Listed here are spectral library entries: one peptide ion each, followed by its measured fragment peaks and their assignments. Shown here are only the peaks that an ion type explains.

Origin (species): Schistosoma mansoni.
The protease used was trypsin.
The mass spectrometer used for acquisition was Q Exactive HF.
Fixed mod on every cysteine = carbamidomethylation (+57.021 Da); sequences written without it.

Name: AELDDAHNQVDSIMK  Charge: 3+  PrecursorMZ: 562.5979
[129.102 43] <y1-H2O>
[130.086 25] <y1-NH3>
[147.112 52] <y1>
[173.092 100] <a2>
[201.087 56] <b2>
[201.123 11] <SI internal>
[209.103 10] <AH internal>
[229.117 11] <LD internal>
[243.108 12] <NQ internal>
[278.153 47] <y2>
[298.139 9] <DSI-H2O internal>
[316.149 10] <DSI internal>
[478.268 31] <y4>
[593.294 21] <y5>
[686.812 11] <y12++>
[692.362 16] <y6>
[820.424 10] <y7>
[934.463 69] <y8>
[1071.525 8] <y9>
[1485.698 15] <y13>
[1596.735 20] <y14-H2O>
How sure: firm, 99%